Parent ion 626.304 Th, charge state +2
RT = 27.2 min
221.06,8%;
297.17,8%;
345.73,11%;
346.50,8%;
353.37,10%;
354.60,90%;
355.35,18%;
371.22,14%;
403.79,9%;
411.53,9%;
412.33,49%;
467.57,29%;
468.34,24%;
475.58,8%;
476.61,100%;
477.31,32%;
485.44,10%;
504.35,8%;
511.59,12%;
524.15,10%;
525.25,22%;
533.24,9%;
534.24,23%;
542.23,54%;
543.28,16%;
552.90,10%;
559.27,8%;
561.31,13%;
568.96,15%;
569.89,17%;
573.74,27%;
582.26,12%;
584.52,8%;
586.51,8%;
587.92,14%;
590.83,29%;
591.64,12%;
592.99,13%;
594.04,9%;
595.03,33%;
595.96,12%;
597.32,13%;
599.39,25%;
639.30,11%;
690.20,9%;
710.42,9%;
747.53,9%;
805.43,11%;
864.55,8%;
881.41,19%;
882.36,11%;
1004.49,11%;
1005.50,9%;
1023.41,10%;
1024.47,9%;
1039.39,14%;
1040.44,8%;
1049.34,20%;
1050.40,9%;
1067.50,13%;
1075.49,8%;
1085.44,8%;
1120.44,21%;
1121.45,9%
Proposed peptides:
* IADEDR(+10.01)GNWR(+10.01) (prob. 0.99)
Mods: a heavy SILAC label on R6 and a heavy SILAC label on R10 | Chemical formula: C39[13C]12H78N10[15N]8O18 | Intensity explained: 40% | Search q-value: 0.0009
Identified fragments: y5(2+) 354.60 | y2 371.22 | y6(2+) 412.33 | y7(2+) 476.61 | y3 485.44 | y8(2+) or b9(2+) 534.24 | y4 542.23 | y4 isotope 543.28 | y9(2+) 569.89 | b6 710.42 | y6-H2O 805.43 | b8 881.41 | b8 isotope 882.36 | y8 or b9 1067.50

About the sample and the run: This one is from Homo sapiens. Experimental condition: strain: RPE-1; material: cell lysate; extract: GFP nanotrap immunoprecipitation; silac channels: GFP (light), GFP-SNX3 (medium), GFP-SNX12 (heavy). Protein cleavage by trypsin. The fragmentation method was CID, and the measurements were made on LTQ Orbitrap Velos. The fragment scans are low resolution (about ±0.5 m/z).